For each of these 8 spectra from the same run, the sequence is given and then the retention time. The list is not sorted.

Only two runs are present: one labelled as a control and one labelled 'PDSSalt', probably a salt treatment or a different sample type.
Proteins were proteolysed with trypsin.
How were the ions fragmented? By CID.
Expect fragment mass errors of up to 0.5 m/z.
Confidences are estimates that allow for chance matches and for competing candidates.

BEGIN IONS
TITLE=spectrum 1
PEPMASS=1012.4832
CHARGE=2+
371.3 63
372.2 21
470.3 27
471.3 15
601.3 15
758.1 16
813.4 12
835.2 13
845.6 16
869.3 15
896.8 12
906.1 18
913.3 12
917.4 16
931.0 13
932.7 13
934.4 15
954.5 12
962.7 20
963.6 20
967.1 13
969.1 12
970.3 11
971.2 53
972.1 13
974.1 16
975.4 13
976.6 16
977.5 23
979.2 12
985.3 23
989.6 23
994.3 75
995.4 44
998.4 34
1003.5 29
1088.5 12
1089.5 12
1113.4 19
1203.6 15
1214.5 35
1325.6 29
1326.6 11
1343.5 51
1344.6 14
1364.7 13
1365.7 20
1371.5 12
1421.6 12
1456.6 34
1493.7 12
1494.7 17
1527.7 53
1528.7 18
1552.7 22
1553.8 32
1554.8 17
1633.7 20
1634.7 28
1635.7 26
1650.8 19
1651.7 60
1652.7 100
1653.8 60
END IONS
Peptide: NVLAVALETDYSYDHADK, probability 99%
Assignments: 470.3: y4, 835.2: y7, 998.4: y8, 1113.4: y9, 1214.5: y10, 1343.5: y11, 1456.6: y12, 1527.7: y13, 906.1: y16++, 1421.6: b13-H2O, 1003.5: parent-H2O++, 1344.6: y11 iso1, 1528.7: y13 iso1
RT (min): 60.6

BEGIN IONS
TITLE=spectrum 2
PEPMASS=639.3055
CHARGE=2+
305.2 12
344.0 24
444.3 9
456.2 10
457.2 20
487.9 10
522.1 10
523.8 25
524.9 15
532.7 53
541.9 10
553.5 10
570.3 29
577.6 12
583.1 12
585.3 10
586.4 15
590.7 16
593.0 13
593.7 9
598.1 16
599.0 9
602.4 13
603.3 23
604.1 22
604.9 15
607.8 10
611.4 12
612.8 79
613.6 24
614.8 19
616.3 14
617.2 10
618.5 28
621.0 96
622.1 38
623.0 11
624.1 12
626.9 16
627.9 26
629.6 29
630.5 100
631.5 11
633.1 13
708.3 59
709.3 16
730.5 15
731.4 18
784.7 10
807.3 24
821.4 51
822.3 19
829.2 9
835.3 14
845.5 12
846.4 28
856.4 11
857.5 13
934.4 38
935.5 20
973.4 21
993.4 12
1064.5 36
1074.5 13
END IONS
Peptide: DDILLDC[Carbamidomethyl]GATGK, probability 99%
Assignments: 305.2: y3, 708.3: y7, 821.4: y8, 934.4: y9, 344.0: b3, 457.2: b4, 570.3: b5, 973.4: b9, 1074.5: b10, 630.5: parent-H2O++, 709.3: y7 iso1, 822.3: y8 iso1, 935.5: y9 iso1
RT (min): 47.1

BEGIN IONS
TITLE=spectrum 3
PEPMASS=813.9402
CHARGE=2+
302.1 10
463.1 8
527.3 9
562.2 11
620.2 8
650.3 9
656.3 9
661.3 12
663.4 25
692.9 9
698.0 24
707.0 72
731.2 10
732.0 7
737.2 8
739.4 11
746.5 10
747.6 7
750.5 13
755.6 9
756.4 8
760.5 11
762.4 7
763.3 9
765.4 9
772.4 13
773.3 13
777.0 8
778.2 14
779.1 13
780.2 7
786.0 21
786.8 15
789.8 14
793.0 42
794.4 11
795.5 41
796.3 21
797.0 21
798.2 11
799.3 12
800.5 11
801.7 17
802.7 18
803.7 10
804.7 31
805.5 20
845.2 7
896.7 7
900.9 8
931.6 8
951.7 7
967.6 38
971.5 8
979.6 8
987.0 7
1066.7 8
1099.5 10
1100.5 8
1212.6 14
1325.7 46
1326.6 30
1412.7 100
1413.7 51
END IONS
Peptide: GDEPKPSLFQLLSPV, probability 98%
Assignments: 656.3: y6, 527.3: b5, 971.5: b9, 1099.5: b10, 1212.6: b11, 1412.7: b13, 707.0: b13++, 755.6: b14++, 302.1: y3 or b3, 663.4: y12++ or b12++, 1325.7: y12 or b12, 804.7: parent-H2O++, 1413.7: b13 iso1
RT (min): 81.9

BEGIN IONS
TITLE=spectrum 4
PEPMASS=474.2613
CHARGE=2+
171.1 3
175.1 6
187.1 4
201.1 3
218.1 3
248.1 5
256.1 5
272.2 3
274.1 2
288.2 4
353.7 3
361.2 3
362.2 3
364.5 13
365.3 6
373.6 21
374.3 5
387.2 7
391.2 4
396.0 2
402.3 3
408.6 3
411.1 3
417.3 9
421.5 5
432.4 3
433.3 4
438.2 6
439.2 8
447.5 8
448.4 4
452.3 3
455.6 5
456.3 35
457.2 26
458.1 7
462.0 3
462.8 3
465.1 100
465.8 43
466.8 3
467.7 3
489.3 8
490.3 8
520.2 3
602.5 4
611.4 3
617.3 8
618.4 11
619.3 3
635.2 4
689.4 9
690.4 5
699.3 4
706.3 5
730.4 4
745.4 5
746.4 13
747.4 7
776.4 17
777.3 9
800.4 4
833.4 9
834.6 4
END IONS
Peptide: NGSSTVAIAK, probability 99%
Assignments: 218.1: y2, 402.3: y4, 689.4: y7, 776.4: y8, 833.4: y9, 417.3: y9++, 617.3: b7, 730.4: b8, 201.1: y2-NH3, 465.1: parent-H2O++, 690.4: y7 iso1, 777.3: y8 iso1, 834.6: y9 iso1
RT (min): 17.4

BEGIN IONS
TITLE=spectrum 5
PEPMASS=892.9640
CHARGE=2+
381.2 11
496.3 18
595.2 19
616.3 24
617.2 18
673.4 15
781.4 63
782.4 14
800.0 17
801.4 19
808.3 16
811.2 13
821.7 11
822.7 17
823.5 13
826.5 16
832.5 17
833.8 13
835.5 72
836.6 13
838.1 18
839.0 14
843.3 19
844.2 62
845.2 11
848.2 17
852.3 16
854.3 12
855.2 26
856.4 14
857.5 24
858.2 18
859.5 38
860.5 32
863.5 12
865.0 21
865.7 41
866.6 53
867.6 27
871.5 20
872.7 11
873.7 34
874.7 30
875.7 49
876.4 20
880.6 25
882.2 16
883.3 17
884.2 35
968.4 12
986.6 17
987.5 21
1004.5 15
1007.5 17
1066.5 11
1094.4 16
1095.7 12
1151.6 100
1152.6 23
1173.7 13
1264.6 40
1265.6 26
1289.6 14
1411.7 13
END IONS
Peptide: TGNTFLGSLLWVDYAK, probability 99%
Assignments: 381.2: y3, 496.3: y4, 595.2: y5, 781.4: y6, 1007.5: y8, 1094.4: y9, 1151.6: y10, 1264.6: y11, 1411.7: y12, 1004.5: b10, 1289.6: b12, 876.4: y7-H2O, 616.3: b6-H2O, 673.4: b7-H2O, 986.6: b10-H2O, 987.5: b10-NH3, 884.2: parent-H2O++, 782.4: y6 iso1, 1152.6: y10 iso1, 1265.6: y11 iso1
RT (min): 84.9

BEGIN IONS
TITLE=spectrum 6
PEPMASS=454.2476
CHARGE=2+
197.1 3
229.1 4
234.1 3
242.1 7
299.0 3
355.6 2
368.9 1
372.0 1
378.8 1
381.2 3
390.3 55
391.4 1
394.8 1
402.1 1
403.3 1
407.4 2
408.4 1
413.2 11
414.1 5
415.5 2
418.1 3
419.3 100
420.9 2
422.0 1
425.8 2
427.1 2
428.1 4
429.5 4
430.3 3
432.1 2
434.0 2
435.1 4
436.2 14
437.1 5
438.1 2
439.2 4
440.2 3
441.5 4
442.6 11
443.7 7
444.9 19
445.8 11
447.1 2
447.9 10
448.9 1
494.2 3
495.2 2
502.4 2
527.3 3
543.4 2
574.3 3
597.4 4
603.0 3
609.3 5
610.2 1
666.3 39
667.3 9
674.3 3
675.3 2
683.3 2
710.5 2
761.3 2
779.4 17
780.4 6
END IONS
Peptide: GALGDLFSK, probability 99%
Assignments: 234.1: y2, 381.2: y3, 494.2: y4, 609.3: y5, 666.3: y6, 779.4: y7, 390.3: y7++, 242.1: b3, 527.3: b6, 674.3: b7, 444.9: parent-H2O++, 610.2: y5 iso1, 667.3: y6 iso1, 780.4: y7 iso1
RT (min): 53.1

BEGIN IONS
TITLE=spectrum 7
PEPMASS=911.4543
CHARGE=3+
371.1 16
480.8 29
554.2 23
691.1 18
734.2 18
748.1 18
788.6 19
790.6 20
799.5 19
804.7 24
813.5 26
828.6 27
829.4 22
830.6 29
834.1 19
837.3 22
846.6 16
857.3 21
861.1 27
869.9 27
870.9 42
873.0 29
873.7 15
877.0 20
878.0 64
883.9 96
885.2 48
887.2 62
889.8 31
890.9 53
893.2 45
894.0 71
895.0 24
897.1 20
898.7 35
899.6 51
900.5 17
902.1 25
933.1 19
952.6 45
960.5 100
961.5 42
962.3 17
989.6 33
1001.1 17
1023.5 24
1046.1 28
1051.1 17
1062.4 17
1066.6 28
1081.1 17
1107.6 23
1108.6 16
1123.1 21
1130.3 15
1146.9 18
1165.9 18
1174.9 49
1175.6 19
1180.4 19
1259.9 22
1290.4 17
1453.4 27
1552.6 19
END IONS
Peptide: VDGIGEALLVVSHDGYFPEMDEIVK, probability 99%
Assignments: 734.2: y6, 960.5: y8, 480.8: y8++, 1107.6: y9, 790.6: y13++, 834.1: y14++, 883.9: y15++, 933.1: y16++, 989.6: y17++, 1046.1: y18++, 1174.9: y21++, 1259.9: y23++, 1066.6: b11, 813.5: b16++, 887.2: b17++, 1123.1: b21++, 804.7: b16-H2O++, 878.0: b17-H2O++, 554.2: y9++ or b6-NH3, 961.5: y8 iso1, 1108.6: y9 iso1
RT (min): 89.7

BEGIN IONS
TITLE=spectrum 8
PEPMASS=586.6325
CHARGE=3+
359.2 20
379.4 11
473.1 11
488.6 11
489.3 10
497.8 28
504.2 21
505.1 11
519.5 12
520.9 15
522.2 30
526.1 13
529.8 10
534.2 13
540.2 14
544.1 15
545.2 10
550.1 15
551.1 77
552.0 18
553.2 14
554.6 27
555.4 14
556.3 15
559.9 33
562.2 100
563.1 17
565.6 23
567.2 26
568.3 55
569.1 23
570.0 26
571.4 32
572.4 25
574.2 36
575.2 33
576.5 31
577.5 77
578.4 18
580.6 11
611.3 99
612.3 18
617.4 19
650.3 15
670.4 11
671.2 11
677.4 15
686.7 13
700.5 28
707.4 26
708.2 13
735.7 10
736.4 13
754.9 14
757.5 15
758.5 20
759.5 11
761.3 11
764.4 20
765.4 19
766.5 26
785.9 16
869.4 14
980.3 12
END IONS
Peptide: GIGFELFTDAGQYAIR, probability 99%
Assignments: 359.2: y3, 522.2: y4, 650.3: y5, 707.4: y6, 497.8: y9++, 571.4: y10++, 504.2: b5, 617.4: b6, 764.4: b7, 700.5: b13++, 761.3: y7-NH3
RT (min): 80.8